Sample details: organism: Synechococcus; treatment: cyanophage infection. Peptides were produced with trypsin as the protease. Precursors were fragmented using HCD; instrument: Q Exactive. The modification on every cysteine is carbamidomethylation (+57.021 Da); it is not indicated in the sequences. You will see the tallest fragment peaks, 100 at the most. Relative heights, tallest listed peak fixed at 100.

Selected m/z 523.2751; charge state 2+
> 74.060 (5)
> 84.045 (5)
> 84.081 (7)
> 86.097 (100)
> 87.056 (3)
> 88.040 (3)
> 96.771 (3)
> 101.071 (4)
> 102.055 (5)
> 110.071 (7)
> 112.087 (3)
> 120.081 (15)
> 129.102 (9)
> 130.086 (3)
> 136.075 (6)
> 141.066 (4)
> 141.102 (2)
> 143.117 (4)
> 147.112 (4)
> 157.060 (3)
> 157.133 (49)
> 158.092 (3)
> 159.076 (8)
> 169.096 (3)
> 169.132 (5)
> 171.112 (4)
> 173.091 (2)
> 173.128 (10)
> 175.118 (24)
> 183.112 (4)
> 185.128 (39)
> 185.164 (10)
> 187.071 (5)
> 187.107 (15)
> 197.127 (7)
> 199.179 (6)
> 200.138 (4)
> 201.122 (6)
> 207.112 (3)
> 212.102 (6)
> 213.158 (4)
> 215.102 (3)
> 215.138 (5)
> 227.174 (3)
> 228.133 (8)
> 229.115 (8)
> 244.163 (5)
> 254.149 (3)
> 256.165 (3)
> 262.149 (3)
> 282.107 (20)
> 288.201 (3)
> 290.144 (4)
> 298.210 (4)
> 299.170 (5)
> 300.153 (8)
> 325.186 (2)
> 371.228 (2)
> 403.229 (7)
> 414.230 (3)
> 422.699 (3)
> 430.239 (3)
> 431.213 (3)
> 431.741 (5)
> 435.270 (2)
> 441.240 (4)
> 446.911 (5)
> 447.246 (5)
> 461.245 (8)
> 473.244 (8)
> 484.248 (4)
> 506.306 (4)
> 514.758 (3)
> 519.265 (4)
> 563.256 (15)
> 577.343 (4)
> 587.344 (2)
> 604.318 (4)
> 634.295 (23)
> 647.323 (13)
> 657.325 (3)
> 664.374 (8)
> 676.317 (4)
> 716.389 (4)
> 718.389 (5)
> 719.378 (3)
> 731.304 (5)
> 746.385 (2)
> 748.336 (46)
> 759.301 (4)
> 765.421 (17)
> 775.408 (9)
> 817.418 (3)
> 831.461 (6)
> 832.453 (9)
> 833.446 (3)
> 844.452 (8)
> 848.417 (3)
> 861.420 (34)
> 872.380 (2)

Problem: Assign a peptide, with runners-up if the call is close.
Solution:
1) LDAVWGASAR (secure, 99%)

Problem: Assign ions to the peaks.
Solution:
86.097 immonium L/I
88.040 immonium D
112.087 immonium R-NH3
158.092 y1-NH3
175.118 y1
201.122 a2
229.115 b2
300.153 b3
461.245 y5
514.758 p-NH3++
647.323 y6
746.385 y7
817.418 y8

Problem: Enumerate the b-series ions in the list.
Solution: b2 and b3.

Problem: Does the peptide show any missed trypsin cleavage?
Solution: No missed sites.